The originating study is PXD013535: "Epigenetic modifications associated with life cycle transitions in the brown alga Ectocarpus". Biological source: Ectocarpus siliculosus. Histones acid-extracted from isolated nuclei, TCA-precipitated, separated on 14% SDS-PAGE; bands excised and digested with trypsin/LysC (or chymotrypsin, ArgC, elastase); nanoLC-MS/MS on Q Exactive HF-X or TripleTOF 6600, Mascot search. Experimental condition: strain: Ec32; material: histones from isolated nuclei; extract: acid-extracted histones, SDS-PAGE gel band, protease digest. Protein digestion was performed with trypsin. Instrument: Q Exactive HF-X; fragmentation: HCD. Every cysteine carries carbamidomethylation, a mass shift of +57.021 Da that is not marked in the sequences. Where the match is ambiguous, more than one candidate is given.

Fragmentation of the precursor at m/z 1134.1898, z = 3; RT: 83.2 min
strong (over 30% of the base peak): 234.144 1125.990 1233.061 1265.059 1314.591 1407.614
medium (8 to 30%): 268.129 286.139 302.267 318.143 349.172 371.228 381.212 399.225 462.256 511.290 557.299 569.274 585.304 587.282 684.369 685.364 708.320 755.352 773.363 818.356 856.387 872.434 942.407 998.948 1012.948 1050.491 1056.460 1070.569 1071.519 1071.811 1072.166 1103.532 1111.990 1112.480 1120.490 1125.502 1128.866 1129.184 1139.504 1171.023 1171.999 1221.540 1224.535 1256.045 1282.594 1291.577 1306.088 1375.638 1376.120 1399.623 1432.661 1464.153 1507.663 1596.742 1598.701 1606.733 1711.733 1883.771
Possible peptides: {"GMPTSLWVSTTQDLGDDM[Oxidation]TANLRADMDIDSK": 0.90}
Chemical formula: C140H226N38O54S3
Precursor error: +6.1 ppm
Cleavages seen: 19 of 30
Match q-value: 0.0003
Taxon: Ectocarpus siliculosus
Order not shown by the fragments: G1-M2, P3-T4, G15-D16, M18-L22, R23-D25, M26-D27, S30-K31
Peak identities: y23^2 = 1265.059 | y25^2 = 1407.614 | y24^2 = 1314.591 | y2 = 234.144 | y23-CH4SO^2 = 1233.061 | y4 = 462.256 | y22^2 = 1221.540 | internal PTS-H2O = 268.129 | y24-CH4SO^2 = 1282.594 | y25-CH4SO^2 = 1375.638 | internal PTSLWV = 684.369 | y21^2 = 1171.023 | b6-H2O = 569.274 | internal PTSLW = 585.304 | y18^2 = 998.948 | internal PTSL = 399.225 | y6 = 708.320 | b7 = 773.363 | b6 = 587.282 | y3 = 349.172 | b8 = 872.434 | internal PTS = 286.139 | y17^2 = 942.407 | y27^2 = 1507.663 | y9 = 1050.491 | y24-NH3^2 = 1306.088 | y14 = 1596.742 | y19^2 = 1056.460 | y20^2 = 1120.490 | y23-H2O^2 = 1256.045 | y26^2 = 1464.153 | y15 = 1711.733 | b7-H2O = 755.352 | y20-NH3^2 = 1111.990 | y13-NH3 = 1432.661 | y15^2 = 856.387 | y29^2 = 1606.733